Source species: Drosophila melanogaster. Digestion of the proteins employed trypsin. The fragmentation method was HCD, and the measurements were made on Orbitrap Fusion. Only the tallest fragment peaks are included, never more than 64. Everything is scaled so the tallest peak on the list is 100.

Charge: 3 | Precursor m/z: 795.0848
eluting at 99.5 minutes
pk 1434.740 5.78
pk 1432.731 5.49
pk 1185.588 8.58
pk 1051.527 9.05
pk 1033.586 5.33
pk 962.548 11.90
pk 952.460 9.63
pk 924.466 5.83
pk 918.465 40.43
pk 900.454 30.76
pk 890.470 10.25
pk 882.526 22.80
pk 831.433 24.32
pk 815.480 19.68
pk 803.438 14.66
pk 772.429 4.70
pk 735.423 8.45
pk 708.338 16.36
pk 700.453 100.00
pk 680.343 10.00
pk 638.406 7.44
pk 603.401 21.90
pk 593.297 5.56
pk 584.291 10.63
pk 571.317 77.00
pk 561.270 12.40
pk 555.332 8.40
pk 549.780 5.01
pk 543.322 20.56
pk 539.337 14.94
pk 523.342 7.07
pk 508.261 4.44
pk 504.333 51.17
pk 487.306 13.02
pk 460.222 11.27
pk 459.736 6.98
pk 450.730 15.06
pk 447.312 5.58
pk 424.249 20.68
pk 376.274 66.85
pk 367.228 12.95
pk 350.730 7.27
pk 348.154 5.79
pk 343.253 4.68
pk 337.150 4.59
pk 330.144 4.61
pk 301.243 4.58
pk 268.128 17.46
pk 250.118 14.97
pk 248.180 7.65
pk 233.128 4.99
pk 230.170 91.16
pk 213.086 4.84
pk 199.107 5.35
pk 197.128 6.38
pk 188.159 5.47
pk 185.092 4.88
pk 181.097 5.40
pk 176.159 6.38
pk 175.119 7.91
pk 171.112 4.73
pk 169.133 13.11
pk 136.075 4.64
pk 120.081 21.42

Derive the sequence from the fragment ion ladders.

The neutral mass of the precursor (m/z 795.0848, 3+) is 2382.233 Da.

Beginning at water plus a proton (19.018), read the y ions from the C-terminus:
y1 376.274: +357.256 = K(+229.16)
y2 504.333: +128.059 = Q
y3 603.401: +99.068 = V
y4 700.453: +97.052 = P
y5 815.480: +115.027 = D
y6 962.548: +147.068 = F
y7 1033.586: +71.038 = A
Going from the last y ion to the whole peptide (MH+): 1349.65 = residues not identified by this step

Starting from a proton (1.007), the b series reads from the N-terminus:
b1 367.228: +366.221 = H with the terminal +229.16
b2 424.249: +57.021 = G
b3 571.317: +147.068 = F
b5 831.433: +260.116 = a gap (could be L/I + M(+15.99), or P + Y, in either order)
b6 918.465: +87.032 = S

The complement of y 1033.586 lies 432.20 from b 918.465: residues not identified by this step

What the steps support is (+229.16)-HGF[260.116]S[432.20]AFDPVQK(+229.16); they leave the rest open.

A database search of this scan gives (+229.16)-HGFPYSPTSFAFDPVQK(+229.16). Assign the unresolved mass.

- PY: calculated 260.116, observed 260.116
- PTSF: calculated 432.201, observed 432.20
The whole peptide comes to 2382.241 Da, against 2382.233 measured.

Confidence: 0.99
Assigned peaks:
- 376.27: y1 +K(+229.16)
- 504.33: y2 +Q
- 603.40: y3 +V
- 700.45: y4 +P
- 350.73: y4^2+
- 815.48: y5 +D
- 962.55: y6 +F
- 1033.59: y7 +A
- 367.23: b1 +(+229.16)-H
- 424.25: b2 +G
- 571.32: b3 +F
- 831.43: b5 +PY
- 918.47: b6 +S
- 459.74: b6^2+
- 508.26: b7^2+ +P
- 487.31: y2-NH3
- 900.45: b6-H2O
- 450.73: b6-H2O^2+
- 549.78: b8-H2O^2+
- 1185.59: b9-H2O
- 593.30: b9-H2O^2+
- 543.32: a3
- 803.44: a5
- 890.47: a6
- 169.13: PV-CO internal
- 171.11: PT-CO internal
- 181.10: PT-H2O internal
- 185.09: SP internal
- 197.13: PV internal
- 199.11: PT internal
- 213.09: DP internal
- 330.14: PYS-H2O internal
- 348.15: PYS internal
- 120.08: imm(F)
- 136.08: imm(Y)
- 230.17: whole tag